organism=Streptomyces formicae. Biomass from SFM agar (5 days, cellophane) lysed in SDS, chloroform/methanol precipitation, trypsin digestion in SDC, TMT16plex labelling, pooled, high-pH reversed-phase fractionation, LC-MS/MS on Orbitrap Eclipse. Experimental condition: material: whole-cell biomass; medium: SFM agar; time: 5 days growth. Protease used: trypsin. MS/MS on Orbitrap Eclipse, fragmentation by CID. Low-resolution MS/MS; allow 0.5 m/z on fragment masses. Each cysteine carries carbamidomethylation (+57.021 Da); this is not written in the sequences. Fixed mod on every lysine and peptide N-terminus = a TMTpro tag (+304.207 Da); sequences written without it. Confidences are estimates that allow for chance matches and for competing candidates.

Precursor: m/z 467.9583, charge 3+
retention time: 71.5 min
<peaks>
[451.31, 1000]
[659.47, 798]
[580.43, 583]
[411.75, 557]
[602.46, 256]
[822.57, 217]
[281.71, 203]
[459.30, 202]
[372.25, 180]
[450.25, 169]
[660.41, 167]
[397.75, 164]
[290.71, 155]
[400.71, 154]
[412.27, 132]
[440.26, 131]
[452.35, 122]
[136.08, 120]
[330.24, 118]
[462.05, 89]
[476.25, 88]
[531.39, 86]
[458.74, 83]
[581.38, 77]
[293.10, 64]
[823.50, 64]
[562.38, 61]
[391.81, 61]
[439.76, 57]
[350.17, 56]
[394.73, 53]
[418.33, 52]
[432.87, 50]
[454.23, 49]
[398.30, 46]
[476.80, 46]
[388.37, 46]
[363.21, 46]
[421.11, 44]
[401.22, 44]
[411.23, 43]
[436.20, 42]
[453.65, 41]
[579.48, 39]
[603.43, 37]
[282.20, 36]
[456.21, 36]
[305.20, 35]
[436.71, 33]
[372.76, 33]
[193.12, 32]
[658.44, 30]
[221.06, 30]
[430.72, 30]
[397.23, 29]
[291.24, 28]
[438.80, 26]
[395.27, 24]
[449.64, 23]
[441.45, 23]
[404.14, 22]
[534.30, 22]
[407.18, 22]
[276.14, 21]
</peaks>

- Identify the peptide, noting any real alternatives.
  ILAGYEK - confident

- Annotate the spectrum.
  [(136.08, "imm(Y)"), (290.71, "y2++"), (330.24, "b4++"), (372.25, "y3++"), (400.71, "y4++"), (411.75, "b5++"), (418.33, "b1"), (451.31, "y1"), (452.35, "y1 isotope"), (462.05, "prec-H2O+++"), (476.25, "b6++"), (531.39, "b2"), (562.38, "y2-H2O"), (580.43, "y2"), (581.38, "y2 isotope"), (602.46, "b3"), (603.43, "b3 isotope"), (659.47, "b4"), (660.41, "b4 isotope"), (822.57, "b5"), (823.50, "b5 isotope")]

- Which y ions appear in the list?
  y1, y2, y3 and y4.

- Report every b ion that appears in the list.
  b1, b2, b3, b4, b5 and b6.